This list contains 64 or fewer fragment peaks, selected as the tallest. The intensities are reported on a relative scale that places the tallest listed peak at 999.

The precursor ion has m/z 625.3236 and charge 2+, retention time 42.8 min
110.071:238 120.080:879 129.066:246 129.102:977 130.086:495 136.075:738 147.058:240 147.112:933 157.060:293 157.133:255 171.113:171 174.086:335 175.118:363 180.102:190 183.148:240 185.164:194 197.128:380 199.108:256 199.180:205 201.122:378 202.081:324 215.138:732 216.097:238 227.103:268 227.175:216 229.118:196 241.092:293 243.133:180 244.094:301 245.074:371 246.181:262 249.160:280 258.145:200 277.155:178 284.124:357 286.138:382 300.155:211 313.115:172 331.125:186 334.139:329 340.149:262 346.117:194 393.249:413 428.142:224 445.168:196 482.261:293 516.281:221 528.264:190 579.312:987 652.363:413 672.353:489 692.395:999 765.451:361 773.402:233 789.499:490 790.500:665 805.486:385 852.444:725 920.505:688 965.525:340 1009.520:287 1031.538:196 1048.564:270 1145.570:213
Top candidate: NSQDILGEFVK [0.99]
Modified residues: none | Formula: C55H88N14O19 | Precursor error: -1.9 ppm | Matched intensity: 40% | Cleavages seen: 8 of 10 | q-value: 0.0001
Peak identities: imm(F) 120.080 | y(1)-H2O 129.102 | y(1)-NH3 130.086 | y(1) 147.112 | a(2) 174.086 | b(2) 202.081 | y(2) 246.181 | int. LGE 300.155 | b(3)-NH3 313.115 | int. SQD 331.125 | int. GEF 334.139 | y(3) 393.249 | b(4)-NH3 428.142 | b(4) 445.168 | y(5) 579.312 | y(6) 692.395 | y(7) 805.486 | y(8) 920.505 | y(9)-NH3 1031.538 | y(9) 1048.564

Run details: Proteolytic enzyme: trypsin. Mass spectrometer: Orbitrap Exploris 480. Fragmentation method: HCD.